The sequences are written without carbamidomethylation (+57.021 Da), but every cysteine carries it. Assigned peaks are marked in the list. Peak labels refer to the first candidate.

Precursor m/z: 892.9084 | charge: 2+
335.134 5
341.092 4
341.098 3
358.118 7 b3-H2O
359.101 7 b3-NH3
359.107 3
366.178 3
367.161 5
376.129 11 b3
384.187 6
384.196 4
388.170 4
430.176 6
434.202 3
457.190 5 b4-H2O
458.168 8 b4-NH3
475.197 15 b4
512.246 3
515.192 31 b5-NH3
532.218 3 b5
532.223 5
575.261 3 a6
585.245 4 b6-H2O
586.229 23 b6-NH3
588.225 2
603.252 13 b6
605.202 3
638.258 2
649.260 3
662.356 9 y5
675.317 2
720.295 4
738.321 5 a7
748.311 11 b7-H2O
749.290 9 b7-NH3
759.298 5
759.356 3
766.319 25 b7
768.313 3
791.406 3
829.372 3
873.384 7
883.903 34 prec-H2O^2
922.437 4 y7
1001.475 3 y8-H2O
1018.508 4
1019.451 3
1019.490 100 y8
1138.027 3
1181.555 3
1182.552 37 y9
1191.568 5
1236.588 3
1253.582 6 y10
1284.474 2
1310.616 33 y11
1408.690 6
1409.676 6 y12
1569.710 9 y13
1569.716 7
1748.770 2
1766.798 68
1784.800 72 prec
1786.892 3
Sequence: QSCVGAYPMECLQ[Deamidated]IK, probability 95%
Theoretical neutral mass: 1783.7943 Da
Precursor error: +4.4 ppm
Share of listed intensity explained: 71%
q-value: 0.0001
Measured neutral mass: 1783.802 Da

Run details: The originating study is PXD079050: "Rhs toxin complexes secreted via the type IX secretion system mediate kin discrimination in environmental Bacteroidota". This one is from Chryseobacterium nematophagum. Sample conditions: material: culture supernatant (secreted proteins); genotype: wild type; time: overnight culture; extract: TCA precipitation. Proteins were proteolysed with trypsin. The instrument used was timsTOF HT.